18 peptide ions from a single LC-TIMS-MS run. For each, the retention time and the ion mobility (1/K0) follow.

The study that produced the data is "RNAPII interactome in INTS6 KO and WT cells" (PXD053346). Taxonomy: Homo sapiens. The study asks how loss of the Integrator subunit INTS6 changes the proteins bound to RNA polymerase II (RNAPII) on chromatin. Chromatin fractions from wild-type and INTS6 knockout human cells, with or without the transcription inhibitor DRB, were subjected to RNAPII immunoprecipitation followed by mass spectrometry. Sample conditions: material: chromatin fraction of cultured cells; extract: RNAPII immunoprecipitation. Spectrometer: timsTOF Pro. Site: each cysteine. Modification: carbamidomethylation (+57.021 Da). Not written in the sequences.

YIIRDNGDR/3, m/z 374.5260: 9.8 min, 1/K0 0.712
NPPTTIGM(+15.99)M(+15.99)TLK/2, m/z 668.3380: 16.4 min, 1/K0 0.938
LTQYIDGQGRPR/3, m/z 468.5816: 12.7 min, 1/K0 0.777
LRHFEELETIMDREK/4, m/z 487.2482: 23.7 min, 1/K0 0.784
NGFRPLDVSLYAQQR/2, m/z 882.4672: 27.7 min, 1/K0 1.066
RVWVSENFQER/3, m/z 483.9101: 18.3 min, 1/K0 0.779
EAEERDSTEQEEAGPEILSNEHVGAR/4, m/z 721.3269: 18.4 min, 1/K0 0.911
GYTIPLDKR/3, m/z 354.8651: 16.7 min, 1/K0 0.710
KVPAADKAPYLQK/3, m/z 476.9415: 11.5 min, 1/K0 0.792
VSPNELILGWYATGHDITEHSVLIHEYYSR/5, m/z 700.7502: 41.7 min, 1/K0 0.938
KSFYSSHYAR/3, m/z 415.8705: 8.8 min, 1/K0 0.737
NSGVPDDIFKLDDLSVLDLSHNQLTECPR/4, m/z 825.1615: 41.3 min, 1/K0 0.996
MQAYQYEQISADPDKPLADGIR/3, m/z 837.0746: 26.0 min, 1/K0 1.016
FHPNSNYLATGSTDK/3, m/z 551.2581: 14.8 min, 1/K0 0.776
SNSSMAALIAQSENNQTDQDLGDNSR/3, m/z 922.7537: 27.6 min, 1/K0 0.989
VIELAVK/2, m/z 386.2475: 19.4 min, 1/K0 0.725
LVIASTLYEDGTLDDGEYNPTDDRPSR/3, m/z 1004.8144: 30.4 min, 1/K0 1.012
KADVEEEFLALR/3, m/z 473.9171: 28.7 min, 1/K0 0.768